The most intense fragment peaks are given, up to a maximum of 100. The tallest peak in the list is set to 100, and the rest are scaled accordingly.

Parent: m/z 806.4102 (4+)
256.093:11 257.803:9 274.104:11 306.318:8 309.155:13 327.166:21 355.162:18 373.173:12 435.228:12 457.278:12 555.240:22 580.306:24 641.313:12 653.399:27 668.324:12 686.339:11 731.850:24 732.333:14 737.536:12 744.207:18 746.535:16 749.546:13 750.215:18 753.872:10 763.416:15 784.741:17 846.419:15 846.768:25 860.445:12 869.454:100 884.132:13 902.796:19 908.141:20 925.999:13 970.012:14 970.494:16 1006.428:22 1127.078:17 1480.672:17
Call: EGSVEAINAVNNSSLPN(+0.98)GKEVSDEKPVPGGVK
How sure: 85%
Theoretical neutral mass: 3221.6052 Da; Cleavages seen: 11 of 31; Source protein: UBP3-associated protein BRE5 (BRE5, P53741); Residues: 280-311
Ions assigned: 869.454: y(17)^2 | 653.399: y(7) | 555.240: b(6)-18 | 355.162: b(4)-18 | 1127.078: y(22)^2 | 784.741: y(23)^3 | 970.494: b(10) | 763.416: y(15)^2 | 884.132: y(26)^3 | 925.999: y(18)^2 | 373.173: b(4) | 668.324: b(7)-18 | 457.278: y(5) | 860.445: y(17)-18^2 | 274.104: b(3) | 256.093: b(3)-18 | 686.339: b(7)

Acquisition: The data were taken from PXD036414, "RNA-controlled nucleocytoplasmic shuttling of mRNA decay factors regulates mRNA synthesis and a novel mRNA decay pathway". Source organism: Saccharomyces cerevisiae. Digest: trypsin. Instrument used: Q Exactive. Fragmentation used: HCD.